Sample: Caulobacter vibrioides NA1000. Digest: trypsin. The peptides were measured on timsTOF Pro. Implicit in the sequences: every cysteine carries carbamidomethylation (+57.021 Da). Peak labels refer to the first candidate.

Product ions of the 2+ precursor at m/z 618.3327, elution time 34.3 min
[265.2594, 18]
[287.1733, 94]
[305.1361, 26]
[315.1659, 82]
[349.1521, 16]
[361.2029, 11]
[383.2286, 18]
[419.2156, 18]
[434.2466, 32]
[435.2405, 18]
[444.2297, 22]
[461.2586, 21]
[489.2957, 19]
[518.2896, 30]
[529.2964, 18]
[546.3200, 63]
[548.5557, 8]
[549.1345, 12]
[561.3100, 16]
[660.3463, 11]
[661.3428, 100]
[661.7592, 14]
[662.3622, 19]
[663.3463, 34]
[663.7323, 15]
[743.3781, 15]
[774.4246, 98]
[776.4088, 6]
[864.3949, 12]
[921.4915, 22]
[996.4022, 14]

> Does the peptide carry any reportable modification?
No, nothing to report.

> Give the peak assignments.
287.1733 = a4; 315.1659 = b4; 361.2029 = y2; 444.2297 = b5-H2O; 461.2586 = y7++; 489.2957 = y3; 529.2964 = y4-NH3; 546.3200 = y4; 661.3428 = y5; 774.4246 = y6; 921.4915 = y7

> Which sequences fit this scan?
SGGLFIDGKWR (very strong, 99%)

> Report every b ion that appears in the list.
b4.

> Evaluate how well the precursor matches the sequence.
Error +4.0 ppm vs. calculated m/z 618.3302.